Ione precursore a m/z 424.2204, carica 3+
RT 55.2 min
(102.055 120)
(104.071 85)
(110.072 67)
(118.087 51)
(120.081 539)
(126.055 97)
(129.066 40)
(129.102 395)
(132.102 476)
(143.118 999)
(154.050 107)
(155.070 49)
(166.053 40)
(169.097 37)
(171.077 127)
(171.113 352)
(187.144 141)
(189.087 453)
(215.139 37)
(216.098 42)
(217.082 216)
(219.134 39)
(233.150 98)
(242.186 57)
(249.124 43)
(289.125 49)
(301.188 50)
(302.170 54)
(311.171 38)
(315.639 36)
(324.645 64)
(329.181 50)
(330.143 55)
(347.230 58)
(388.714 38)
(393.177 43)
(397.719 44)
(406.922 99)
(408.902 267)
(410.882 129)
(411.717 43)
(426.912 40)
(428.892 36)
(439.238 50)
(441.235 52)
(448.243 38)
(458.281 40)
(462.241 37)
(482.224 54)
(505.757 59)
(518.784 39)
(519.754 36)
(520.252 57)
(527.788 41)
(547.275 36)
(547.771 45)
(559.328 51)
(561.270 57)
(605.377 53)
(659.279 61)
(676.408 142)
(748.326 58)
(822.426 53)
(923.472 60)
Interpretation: SEFRKNFETL
Reliability: good, 90%
Elemental formula: C57H87N15O18
Theoretical neutral mass: 1269.6354 Da
Precursor mass error: +3.2 ppm
Intensity explained: 31%
Backbone bonds with an ion: 4 of 9
Residues the ladder does not order: S1-E2, F3-R4, K5-E8
Peak identities:
(102.055 120) [imm E]
(104.071 85) [?]
(110.072 67) [?]
(118.087 51) [?]
(120.081 539) [imm F]
(126.055 97) [?]
(129.066 40) [?]
(129.102 395) [?]
(132.102 476) [y1]
(143.118 999) [?]
(154.050 107) [?]
(155.070 49) [?]
(166.053 40) [?]
(169.097 37) [?]
(171.077 127) [?]
(171.113 352) [?]
(187.144 141) [?]
(189.087 453) [a2]
(215.139 37) [y2-H2O]
(216.098 42) [?]
(217.082 216) [b2]
(219.134 39) [?]
(233.150 98) [y2]
(242.186 57) [?]
(249.124 43) [?]
(289.125 49) [?]
(301.188 50) [?]
(302.170 54) [?]
(311.171 38) [?]
(315.639 36) [?]
(324.645 64) [?]
(329.181 50) [?]
(330.143 55) [?]
(347.230 58) [?]
(388.714 38) [?]
(393.177 43) [?]
(397.719 44) [?]
(406.922 99) [?]
(408.902 267) [?]
(410.882 129) [?]
(411.717 43) [?]
(426.912 40) [?]
(428.892 36) [?]
(439.238 50) [?]
(441.235 52) [?]
(448.243 38) [?]
(458.281 40) [?]
(462.241 37) [?]
(482.224 54) [?]
(505.757 59) [?]
(518.784 39) [y8-H2O^2]
(519.754 36) [b8^2]
(520.252 57) [b4]
(527.788 41) [y8^2]
(547.275 36) [?]
(547.771 45) [?]
(559.328 51) [?]
(561.270 57) [b9-H2O^2]
(605.377 53) [?]
(659.279 61) [?]
(676.408 142) [?]
(748.326 58) [?]
(822.426 53) [?]
(923.472 60) [?]

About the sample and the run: Sampled organism(s): Homo sapiens. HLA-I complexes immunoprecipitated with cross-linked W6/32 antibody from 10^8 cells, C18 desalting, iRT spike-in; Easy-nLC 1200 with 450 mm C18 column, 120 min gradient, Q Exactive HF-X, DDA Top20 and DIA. Recorded for this sample: strain: HAP1; material: cultured cells; extract: HLA class I immunopeptides (W6/32 immunoprecipitation). Digestion enzyme: none used. Ion dissociation was performed by HCD.